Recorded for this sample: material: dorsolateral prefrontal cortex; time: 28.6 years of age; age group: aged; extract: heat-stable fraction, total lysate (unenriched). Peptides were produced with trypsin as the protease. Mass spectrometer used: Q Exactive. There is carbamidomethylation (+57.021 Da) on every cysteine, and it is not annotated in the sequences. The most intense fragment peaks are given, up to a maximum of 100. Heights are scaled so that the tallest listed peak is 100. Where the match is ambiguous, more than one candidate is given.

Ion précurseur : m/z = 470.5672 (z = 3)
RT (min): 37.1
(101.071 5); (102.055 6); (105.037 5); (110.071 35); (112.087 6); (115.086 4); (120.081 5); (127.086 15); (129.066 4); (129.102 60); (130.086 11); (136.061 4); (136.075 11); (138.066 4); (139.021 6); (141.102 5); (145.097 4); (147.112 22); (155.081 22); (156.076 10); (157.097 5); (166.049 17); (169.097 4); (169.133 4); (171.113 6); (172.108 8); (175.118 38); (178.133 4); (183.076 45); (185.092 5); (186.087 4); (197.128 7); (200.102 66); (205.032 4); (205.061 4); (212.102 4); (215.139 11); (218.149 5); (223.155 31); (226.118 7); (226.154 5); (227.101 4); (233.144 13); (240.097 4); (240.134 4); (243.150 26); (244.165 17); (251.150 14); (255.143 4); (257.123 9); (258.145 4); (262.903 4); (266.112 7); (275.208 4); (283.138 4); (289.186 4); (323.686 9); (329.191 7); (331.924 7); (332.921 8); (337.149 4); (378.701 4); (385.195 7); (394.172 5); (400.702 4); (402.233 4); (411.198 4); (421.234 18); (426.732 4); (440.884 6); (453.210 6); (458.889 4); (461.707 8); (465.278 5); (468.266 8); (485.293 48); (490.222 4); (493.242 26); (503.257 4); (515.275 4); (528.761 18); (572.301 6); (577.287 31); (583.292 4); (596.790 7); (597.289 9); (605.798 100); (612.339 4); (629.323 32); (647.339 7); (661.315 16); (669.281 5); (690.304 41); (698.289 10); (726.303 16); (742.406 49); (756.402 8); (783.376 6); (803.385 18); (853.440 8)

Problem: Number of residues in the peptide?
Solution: Residue count: 14.

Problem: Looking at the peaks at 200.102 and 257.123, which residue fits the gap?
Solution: That is a gap of 57.021, so it matches glycine (G) (residue mass 57.021).

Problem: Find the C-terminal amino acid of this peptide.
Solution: Arginine [R].

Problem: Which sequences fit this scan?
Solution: AQGPAGQEADGPRR, probability 0.99

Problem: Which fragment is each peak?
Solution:
y1	175.118
y4	485.293
y4++	243.150
y7++	400.702
y9++	493.242
y10++	528.761
y11++	577.287
y11+++	385.195
y12++	605.798
b2	200.102
b3	257.123
y4-NH3	468.266
y5-NH3	583.292
y7-NH3	783.376
y12-H2O++	596.790
y12-NH3++	597.289
y13-NH3++	661.315
b2-NH3	183.076
b3-NH3	240.097
b4-NH3	337.149
a2	172.108
int. GPA	226.118
int. QGP	283.138
Imm-Q	101.071
Imm-E	102.055
Imm-R-NH3	112.087